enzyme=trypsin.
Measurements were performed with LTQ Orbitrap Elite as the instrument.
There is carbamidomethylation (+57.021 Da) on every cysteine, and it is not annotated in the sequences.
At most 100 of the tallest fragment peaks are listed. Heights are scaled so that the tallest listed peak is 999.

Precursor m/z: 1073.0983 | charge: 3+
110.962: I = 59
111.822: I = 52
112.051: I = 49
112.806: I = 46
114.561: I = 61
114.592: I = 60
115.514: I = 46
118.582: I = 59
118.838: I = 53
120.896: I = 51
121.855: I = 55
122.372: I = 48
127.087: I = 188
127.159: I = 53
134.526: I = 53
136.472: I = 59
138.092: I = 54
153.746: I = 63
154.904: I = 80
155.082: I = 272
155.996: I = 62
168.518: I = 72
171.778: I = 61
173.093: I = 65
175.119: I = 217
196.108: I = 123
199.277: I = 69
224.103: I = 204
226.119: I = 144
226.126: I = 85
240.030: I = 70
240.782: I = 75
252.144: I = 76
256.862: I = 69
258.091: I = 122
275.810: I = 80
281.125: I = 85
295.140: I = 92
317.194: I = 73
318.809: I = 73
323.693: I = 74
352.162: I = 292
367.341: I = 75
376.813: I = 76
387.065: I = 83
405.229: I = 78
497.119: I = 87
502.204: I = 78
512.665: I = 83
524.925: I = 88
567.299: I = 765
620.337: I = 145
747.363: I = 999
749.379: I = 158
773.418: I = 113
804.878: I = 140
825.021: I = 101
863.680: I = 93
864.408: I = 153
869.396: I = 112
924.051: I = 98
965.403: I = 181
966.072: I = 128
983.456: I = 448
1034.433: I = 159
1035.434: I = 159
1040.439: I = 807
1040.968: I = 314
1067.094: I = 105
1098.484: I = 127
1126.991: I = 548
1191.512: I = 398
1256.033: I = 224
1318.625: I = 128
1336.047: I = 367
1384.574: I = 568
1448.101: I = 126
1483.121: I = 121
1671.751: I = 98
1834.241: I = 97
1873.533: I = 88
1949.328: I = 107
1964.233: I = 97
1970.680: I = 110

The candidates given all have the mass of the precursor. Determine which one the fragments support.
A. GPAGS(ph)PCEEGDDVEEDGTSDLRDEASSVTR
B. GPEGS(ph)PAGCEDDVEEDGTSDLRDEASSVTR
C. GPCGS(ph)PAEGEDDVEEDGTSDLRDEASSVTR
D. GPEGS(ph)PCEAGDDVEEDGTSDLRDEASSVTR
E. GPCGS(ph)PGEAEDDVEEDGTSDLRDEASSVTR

A. A count of matched b and y ions gives 18 for A, 12 for B, 14 for C, 13 for D and 12 for E.

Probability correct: 99%
Annotation:
  127.09 a2
  155.08 b2
  175.12 y1
  226.12 b3
  258.09 internal PC
  352.16 b5-H3PO4
  567.30 y10²⁺
  620.34 y6
  747.36 y14²⁺
  749.38 y7
  804.88 y15²⁺
  864.41 y8
  869.40 y16²⁺
  983.46 y18²⁺
  1040.44 parent-H3PO4³⁺
  1040.97 y19²⁺
  1067.09 parent-H2O³⁺
  1098.48 y20²⁺
  1126.99 y21²⁺
  1191.51 y22²⁺
  1256.03 y23²⁺
  1318.63 y12-NH3
  1336.05 y24²⁺
  1384.57 y25²⁺
  1483.12 y28-H3PO4²⁺